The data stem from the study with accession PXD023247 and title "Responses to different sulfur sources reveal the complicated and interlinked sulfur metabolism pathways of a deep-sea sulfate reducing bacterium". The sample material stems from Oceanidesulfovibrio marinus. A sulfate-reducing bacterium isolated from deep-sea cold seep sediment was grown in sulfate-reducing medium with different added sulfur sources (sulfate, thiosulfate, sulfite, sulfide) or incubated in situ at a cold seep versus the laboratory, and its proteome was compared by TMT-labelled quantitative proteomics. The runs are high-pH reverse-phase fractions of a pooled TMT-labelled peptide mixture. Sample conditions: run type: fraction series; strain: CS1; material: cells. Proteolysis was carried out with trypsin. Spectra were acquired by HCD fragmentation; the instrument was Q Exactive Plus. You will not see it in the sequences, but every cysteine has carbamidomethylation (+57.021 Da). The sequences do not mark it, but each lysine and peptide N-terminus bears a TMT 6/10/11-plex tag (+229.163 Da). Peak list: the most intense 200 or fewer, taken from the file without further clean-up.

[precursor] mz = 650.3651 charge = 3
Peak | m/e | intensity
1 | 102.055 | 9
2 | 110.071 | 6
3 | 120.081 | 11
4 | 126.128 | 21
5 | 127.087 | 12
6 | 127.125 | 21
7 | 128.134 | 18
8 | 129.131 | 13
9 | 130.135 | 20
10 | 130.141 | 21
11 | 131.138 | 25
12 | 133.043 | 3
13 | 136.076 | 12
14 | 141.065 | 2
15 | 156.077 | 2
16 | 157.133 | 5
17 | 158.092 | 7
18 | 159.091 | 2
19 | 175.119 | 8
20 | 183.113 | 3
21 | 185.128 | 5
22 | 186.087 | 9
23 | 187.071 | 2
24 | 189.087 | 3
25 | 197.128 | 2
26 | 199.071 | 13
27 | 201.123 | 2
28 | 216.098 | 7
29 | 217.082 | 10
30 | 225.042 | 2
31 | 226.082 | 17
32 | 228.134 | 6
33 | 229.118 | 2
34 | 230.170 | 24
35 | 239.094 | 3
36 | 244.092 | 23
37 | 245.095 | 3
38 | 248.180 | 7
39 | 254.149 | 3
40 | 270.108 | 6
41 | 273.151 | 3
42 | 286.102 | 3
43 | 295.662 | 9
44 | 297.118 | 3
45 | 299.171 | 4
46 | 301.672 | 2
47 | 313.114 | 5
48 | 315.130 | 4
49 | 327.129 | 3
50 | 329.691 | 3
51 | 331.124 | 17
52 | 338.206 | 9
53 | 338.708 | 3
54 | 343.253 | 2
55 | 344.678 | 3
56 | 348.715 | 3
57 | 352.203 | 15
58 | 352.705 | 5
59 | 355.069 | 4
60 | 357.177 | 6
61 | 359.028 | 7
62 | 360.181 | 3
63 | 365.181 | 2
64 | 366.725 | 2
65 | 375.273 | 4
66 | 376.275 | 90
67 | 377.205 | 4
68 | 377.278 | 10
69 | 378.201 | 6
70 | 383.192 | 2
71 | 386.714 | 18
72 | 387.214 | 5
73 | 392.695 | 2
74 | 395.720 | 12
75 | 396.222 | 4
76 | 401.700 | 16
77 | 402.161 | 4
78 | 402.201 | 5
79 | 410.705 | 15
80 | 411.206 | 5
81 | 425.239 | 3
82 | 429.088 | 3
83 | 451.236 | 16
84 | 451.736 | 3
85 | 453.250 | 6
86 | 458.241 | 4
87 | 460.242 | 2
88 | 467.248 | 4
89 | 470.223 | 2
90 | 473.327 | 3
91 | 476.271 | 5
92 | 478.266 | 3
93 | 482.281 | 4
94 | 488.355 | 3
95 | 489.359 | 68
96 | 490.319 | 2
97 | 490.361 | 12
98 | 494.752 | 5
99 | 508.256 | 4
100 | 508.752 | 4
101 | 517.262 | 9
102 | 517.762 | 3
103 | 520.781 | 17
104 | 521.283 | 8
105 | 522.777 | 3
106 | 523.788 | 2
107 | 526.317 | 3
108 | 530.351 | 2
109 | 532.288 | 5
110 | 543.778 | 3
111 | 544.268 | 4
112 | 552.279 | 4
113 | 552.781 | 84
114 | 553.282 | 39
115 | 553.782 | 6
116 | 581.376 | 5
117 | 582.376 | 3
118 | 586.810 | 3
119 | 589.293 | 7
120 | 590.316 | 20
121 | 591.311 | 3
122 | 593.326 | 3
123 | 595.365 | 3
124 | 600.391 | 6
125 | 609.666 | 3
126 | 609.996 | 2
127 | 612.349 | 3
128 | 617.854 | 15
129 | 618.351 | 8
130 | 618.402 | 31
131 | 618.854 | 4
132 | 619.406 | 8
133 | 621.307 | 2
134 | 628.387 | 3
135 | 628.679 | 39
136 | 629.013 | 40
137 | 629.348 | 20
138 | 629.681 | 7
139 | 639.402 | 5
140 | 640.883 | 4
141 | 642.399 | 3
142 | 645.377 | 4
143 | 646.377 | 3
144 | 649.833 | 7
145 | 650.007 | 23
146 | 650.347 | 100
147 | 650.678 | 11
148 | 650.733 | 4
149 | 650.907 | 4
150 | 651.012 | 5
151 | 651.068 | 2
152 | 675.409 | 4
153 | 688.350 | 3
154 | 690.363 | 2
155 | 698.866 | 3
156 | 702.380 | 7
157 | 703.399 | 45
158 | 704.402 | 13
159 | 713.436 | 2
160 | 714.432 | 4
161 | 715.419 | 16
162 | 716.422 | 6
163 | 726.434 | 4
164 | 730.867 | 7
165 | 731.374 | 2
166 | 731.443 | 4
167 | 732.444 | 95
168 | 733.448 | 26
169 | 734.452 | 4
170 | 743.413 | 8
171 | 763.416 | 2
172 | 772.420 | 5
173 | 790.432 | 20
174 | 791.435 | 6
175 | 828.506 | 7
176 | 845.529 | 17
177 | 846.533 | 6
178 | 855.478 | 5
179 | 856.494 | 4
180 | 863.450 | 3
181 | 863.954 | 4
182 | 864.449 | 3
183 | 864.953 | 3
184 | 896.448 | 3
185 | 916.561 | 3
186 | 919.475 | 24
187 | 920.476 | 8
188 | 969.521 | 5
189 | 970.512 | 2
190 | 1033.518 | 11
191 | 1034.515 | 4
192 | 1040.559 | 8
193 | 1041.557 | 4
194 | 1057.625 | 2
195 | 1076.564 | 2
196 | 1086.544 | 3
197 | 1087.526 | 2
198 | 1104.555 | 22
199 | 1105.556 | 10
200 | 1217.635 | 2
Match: M[Oxidation]VNISENAINELK
Probability: 0.99
Modifications: oxidation on M1; Formula: C78[13C]8H147N19[15N]2O27S; Precursor error: +1.5 ppm; Share of listed intensity explained: 51%; Protein's organism: Oceanidesulfovibrio marinus; Stretches of unproven order: none
Ions assigned:
* 102.055 = Imm-E
* 126.128 = tag reporter
* 127.125 = tag reporter
* 128.134 = tag reporter
* 129.131 = tag reporter
* 130.135 = tag reporter
* 130.141 = tag reporter
* 131.138 = tag reporter
* 157.133 = internal-AI-CO
* 158.092 = internal-NA-CO
* 183.113 = internal-IS-H2O
* 185.128 = internal-AI
* 186.087 = internal-NA
* 189.087 = internal-SE-CO
* 199.071 = internal-SE-H2O
* 201.123 = internal-IS
* 216.098 = internal-EN-CO
* 217.082 = internal-SE
* 226.082 = internal-EN-H2O
* 228.134 = internal-NI
* 230.170 = whole tag
* 244.092 = internal-EN
* 245.095 = internal-EN isotope
* 297.118 = internal-ENA-H2O
* 299.171 = internal-NAI
* 313.114 = internal-SEN-H2O
* 315.130 = internal-ENA
* 331.124 = internal-SEN
* 357.177 = internal-INE
* 366.725 = y4^2+
* 376.275 = y1
* 377.205 = b1
* 377.278 = y1 isotope
* 402.161 = internal-SENA
* 476.271 = b2
* 489.359 = y2
* 490.361 = y2 isotope
* 526.317 = b3-CH4SO
* 590.316 = b3
* 600.391 = y3-H2O
* 618.402 = y3
* 619.406 = y3 isotope
* 639.402 = b4-CH4SO
* 675.409 = a4
* 703.399 = b4
* 704.402 = b4 isotope
* 714.432 = y4-H2O
* 715.419 = y4-NH3
* 716.422 = y4-NH3 isotope
* 726.434 = b5-CH4SO
* 732.444 = y4
* 733.448 = y4 isotope
* 734.452 = y4 2nd isotope
* 772.420 = b5-H2O
* 790.432 = b5
* 791.435 = b5 isotope
* 828.506 = y5-NH3
* 845.529 = y5
* 846.533 = y5 isotope
* 855.478 = b6-CH4SO
* 916.561 = y6
* 919.475 = b6
* 920.476 = b6 isotope
* 969.521 = b7-CH4SO
* 1033.518 = b7
* 1034.515 = b7 isotope
* 1040.559 = b8-CH4SO
* 1041.557 = b8-CH4SO isotope
* 1076.564 = a8
* 1086.544 = b8-H2O
* 1087.526 = b8-NH3
* 1104.555 = b8
* 1105.556 = b8 isotope
* 1217.635 = b9